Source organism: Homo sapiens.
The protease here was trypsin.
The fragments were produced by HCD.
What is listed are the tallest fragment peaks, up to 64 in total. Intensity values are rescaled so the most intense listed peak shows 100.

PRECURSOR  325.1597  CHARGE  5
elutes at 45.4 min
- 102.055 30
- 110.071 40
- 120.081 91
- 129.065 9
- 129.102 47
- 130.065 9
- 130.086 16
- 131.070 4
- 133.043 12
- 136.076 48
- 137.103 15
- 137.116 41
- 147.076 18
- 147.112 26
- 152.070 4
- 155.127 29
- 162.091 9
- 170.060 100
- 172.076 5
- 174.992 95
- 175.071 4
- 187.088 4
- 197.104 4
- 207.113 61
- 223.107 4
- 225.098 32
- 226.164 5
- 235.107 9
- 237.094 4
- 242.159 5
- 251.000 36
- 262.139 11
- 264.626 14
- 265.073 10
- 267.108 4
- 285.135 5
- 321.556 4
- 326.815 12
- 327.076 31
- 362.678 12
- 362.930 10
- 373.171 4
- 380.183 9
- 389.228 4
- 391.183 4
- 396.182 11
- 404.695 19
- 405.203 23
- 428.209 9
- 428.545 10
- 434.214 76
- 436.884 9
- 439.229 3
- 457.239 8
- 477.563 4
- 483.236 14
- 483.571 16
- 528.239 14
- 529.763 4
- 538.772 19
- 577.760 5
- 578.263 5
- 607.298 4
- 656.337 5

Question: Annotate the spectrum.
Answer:
* 102.055 = imm. E
* 110.071 = imm. H
* 120.081 = imm. F
* 129.102 = y1-H2O
* 130.086 = y1-NH3
* 136.076 = imm. Y
* 147.076 = a2
* 147.112 = y1
* 175.071 = b2
* 187.088 = y3-H2O²⁺
* 262.139 = y2
* 264.626 = y4²⁺
* 321.556 = precursor-H2O⁵⁺
* 373.171 = y3-H2O
* 391.183 = y3
* 405.203 = y10³⁺
* 434.214 = y11³⁺
* 457.239 = y8²⁺
* 483.236 = y12³⁺
* 483.571 = y12³⁺ iso1
* 528.239 = y4
* 529.763 = y9-H2O²⁺
* 538.772 = y9²⁺
* 607.298 = y10²⁺
* 656.337 = y5

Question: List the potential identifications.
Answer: SSFSHYSGLKHEDK
Confidence: very strong

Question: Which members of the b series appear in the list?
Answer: b2.

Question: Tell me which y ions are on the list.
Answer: y1, y2, y3, y4, y5, y8, y9, y10, y11 and y12.